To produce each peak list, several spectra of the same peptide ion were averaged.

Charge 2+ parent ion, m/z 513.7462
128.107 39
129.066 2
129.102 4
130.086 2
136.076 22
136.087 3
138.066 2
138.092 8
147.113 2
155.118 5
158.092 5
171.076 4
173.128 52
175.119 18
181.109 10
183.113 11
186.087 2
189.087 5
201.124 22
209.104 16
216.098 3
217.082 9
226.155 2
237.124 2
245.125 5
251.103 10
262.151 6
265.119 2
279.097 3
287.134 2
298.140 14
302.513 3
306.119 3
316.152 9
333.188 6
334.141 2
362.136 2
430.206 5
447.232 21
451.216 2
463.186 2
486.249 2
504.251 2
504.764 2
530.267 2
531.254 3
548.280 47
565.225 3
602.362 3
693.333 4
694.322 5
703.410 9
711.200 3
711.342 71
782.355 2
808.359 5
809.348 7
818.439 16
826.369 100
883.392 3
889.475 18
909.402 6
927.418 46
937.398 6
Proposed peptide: VTDYTNASR, 99%
Modifications: none
Chemical formula: C42H67N13O17
Protein: Glycerol kinase (glpK, P0A6F3)
Location: 181-189
Taxon: Escherichia coli
Annotated peaks:
826.369 → y7
711.342 → y6
173.128 → a2
548.280 → y5
927.418 → y8
136.076 → Imm-Y
201.124 → b2
447.232 → y4
175.119 → y1
298.140 → b3-H2O
183.113 → b2-H2O
251.103 → int. DY-CO
316.152 → b3
217.082 → int. TD
809.348 → y7-NH3
909.402 → y8-H2O
333.188 → y3
262.151 → y2
158.092 → y1-NH3
245.125 → y2-NH3
189.087 → int. TD-CO
808.359 → y7-H2O
430.206 → y4-NH3
693.333 → y6-H2O
531.254 → y5-NH3
216.098 → int. TN
279.097 → int. DY
237.124 → int. YT-CO
530.267 → y5-H2O
287.134 → int. TNA
265.119 → int. YT
186.087 → int. NA

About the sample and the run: Sample organism: Escherichia coli. How were the ions fragmented? By HCD.